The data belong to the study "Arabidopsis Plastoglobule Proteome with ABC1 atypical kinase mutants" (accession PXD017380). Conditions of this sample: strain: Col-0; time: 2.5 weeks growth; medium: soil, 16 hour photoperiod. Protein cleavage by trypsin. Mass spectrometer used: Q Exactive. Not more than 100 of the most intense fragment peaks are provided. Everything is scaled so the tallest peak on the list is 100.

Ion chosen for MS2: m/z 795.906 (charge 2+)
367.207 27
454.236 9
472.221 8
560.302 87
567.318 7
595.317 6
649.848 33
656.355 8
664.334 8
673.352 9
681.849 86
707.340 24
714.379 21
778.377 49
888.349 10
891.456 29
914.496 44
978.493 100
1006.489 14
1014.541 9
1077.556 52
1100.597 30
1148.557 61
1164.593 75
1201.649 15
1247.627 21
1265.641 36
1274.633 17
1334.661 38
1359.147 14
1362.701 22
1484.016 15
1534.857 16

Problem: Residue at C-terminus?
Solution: Lysine (K)

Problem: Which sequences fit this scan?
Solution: DIPTSVSLAM(ox)PTSQK
Match confidence: 99%
Close rivals: none found

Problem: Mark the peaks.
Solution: 560.302 = y5; 707.340 = y6 +M(ox); 778.377 = y7 +A; 891.456 = y8 +L; 978.493 = y9 +S; 1077.556 = y10 +V; 1164.593 = y11 +S; 1265.641 = y12 +T; 1362.701 = y13 +P; 681.849 = y13++; 714.379 = y7-CH4SO; 914.496 = y9-CH4SO; 1100.597 = y11-CH4SO; 1201.649 = y12-CH4SO; 1247.627 = y12-H2O; 649.848 = y13-CH4SO++

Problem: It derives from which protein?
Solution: Methylmalonate-semialdehyde dehydrogenase [acylating], mitochondrial (ALDH6B2, Q0WM29), residues 592 to 606; it is shared, with other genes numbering 3.

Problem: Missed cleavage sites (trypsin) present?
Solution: No, none.

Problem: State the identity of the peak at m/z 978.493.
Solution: At m/z 978.493 the ion is y9, which denotes the last 9 residues (SLAMPTSQK), charge 1+.